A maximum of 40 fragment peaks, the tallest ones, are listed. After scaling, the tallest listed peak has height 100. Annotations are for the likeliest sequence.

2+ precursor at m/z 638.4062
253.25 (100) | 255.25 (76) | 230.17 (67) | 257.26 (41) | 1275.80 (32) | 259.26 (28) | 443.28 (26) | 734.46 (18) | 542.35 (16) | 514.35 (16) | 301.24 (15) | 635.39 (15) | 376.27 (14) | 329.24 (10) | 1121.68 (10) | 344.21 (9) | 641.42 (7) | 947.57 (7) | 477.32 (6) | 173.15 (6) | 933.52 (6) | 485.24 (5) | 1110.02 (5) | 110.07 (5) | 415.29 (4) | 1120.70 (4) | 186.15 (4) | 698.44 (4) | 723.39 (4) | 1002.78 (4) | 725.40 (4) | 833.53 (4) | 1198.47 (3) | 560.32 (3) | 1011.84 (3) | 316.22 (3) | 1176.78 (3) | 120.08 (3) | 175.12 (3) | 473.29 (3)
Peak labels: 230.17 = whole tag, 1275.80 = parent, 443.28 = b2, 734.46 = y5, 542.35 = b3, 514.35 = a3, 301.24 = a1, 635.39 = y4, 376.27 = y1, 329.24 = b1, 641.42 = b4, 947.57 = y7, 477.32 = y2, 415.29 = a2, 698.44 = b5, 833.53 = y6
Best hit: [+229.1629]-VNVVGTTK[+229.1629]
Match confidence: very strong, 99%
Molecular formula: C51[13C]8H104N12[15N]2O16
Explained intensity: 44%
Cleavages seen: 7 of 7
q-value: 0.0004
Observed mass: 1274.798 Da
Order taken from the database: none

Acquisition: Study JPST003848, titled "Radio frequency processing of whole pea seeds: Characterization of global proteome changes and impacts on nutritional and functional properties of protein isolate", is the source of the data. This sample is of Lathyrus oleraceus subsp. oleraceus origin. Recorded for this sample: material: seed protein isolate. Enzyme used for proteolysis: trypsin. Acquired on Q Exactive.